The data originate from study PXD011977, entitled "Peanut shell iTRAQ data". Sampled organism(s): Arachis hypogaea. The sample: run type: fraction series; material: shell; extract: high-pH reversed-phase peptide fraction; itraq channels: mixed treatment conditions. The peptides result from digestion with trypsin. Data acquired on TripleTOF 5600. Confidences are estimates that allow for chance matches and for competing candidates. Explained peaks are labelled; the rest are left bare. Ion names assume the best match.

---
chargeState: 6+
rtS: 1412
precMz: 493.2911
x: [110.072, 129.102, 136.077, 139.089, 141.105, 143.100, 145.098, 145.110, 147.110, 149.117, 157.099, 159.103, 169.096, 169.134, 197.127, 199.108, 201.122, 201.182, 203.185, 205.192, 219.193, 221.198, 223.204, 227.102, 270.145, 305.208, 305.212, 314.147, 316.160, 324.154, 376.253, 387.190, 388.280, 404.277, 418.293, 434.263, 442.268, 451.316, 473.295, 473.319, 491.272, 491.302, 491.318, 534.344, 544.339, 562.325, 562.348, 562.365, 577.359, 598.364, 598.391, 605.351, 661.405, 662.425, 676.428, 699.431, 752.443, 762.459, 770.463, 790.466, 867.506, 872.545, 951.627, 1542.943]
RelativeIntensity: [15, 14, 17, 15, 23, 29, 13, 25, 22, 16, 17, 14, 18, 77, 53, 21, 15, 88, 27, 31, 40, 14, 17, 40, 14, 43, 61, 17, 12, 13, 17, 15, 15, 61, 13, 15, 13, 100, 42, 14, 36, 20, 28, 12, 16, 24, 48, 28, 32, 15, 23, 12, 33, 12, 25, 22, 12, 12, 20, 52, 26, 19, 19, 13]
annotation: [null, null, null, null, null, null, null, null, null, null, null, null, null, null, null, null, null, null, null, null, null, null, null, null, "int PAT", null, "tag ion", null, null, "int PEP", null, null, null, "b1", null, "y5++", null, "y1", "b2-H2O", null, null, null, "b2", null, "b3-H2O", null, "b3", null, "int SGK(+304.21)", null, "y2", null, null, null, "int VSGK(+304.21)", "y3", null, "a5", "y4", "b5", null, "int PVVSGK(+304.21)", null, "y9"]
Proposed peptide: (+304.21)-VSAVEISPEPVVSGK(+304.21)PATFK(+304.21), 99%
Mods: an iTRAQ 8-plex tag on the N-terminus, an iTRAQ 8-plex tag on K15 and an iTRAQ 8-plex tag on K20
Share of listed intensity explained: 36%
Bonds covered: 10 of 19
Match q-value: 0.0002
Protein match: MD-2-related lipid-recognition domain-containing protein (Ahy_B03g067213, A0A445A645)
Protein positions: 41-60
Precursor neutral mass: 2953.703 Da
Order not fixed by the main ion series: V4-E5, I6-V11, V12-K15